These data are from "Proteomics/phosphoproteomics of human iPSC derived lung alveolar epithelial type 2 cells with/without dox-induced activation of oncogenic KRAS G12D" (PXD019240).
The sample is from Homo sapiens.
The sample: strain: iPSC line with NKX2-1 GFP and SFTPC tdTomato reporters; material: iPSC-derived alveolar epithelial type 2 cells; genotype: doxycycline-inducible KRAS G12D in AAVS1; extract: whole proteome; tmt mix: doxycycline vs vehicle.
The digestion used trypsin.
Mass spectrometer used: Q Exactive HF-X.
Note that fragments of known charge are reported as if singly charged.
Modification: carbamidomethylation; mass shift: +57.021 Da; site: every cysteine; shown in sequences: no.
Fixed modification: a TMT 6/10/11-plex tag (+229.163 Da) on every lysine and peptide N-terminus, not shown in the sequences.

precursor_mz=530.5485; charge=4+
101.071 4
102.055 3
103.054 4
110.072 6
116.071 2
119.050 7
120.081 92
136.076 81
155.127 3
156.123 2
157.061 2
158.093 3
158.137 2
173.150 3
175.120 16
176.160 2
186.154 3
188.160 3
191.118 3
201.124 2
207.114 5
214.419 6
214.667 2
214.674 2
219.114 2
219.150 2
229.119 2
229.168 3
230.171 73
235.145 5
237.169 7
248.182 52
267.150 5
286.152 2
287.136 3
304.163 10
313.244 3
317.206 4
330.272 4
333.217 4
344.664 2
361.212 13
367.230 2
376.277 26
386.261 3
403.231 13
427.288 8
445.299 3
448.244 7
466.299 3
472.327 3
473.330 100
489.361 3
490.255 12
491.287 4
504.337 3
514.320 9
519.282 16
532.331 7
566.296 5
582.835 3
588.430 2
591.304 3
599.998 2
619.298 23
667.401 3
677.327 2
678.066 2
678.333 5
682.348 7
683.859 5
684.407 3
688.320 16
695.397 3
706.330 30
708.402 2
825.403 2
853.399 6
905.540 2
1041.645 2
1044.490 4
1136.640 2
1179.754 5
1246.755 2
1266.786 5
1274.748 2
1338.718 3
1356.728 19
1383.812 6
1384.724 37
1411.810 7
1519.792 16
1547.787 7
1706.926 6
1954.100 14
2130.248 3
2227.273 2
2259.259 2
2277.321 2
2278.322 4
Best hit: MEESFSSKYVPK [almost certain, 99%]
Calculated mass: 2118.1640 Da
Mass error: +0.4 ppm
Cleavages seen: 10 of 11
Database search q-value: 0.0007
From protein: Lamina-associated polypeptide 2, isoforms beta/gamma (TMPO, P42167)
Protein's organism: Homo sapiens
Order not fixed by the main ion series: S7-K8
Peak assignments:
ion	m/z
y1	376.277
y2	473.330
y2++	237.169
y6	1179.754
y7	1266.786
b1	361.212
b2	490.255
b3	619.298
b4	706.330
b5	853.399
b8	1384.724
b9	1547.787
b4-H2O	688.320
b8-H2O++	683.859
a1	333.217
a3	591.304
a4	678.333
a5	825.403
a8	1356.728
a9	1519.792
internal SK-H2O	427.288
internal SK	445.299
internal SSK-H2O	514.320
internal SSK	532.331
internal SSKY	695.397
immonium E	102.055
immonium F	120.081
immonium Y	136.076
cleaved tag	230.171